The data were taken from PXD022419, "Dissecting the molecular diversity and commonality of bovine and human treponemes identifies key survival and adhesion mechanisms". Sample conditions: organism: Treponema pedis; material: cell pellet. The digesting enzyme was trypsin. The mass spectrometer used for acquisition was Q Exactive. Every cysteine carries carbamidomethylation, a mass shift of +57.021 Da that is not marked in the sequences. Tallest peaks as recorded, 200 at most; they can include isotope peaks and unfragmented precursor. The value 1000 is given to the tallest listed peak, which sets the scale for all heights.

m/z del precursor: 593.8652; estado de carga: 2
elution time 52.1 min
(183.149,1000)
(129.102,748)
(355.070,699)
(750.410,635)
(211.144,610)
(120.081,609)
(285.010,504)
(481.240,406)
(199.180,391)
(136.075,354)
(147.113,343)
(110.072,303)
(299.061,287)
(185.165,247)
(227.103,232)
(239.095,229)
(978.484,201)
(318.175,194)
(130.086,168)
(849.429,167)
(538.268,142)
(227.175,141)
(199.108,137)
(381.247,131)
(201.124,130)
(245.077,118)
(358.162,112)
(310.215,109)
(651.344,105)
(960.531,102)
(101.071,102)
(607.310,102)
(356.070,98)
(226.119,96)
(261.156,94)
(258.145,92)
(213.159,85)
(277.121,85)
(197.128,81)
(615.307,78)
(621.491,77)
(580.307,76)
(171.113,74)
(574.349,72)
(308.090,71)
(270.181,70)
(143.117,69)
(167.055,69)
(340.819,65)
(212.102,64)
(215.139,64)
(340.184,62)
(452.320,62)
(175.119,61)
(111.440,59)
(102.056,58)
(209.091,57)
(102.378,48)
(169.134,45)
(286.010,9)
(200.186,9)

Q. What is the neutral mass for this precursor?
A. Mass (neutral) 1185.716 Da, computed as (m/z − 1.00728) × 2.

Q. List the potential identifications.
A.
1. LLPIVAVYGNK (very high)

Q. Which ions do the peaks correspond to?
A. 147.113 [y(1)], 261.156 [y(2)], 318.175 [y(3)], 481.240 [y(4)], 580.307 [y(5)], 651.344 [y(6)], 750.410 [y(7)], 227.175 [b(2)], 129.102 [y(1)-H2O], 130.086 [y(1)-NH3], 199.180 [a(2)], 270.181 [int VAV], 381.247 [int PIVA], 136.075 [imm(Y)], 200.186 [a(2) M+1]

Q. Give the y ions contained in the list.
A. y1, y2, y3, y4, y5, y6 and y7.

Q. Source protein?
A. Formiminotransferase-cyclodeaminase (TPE_0399, S5ZS57, Treponema pedis), residues 136 to 146.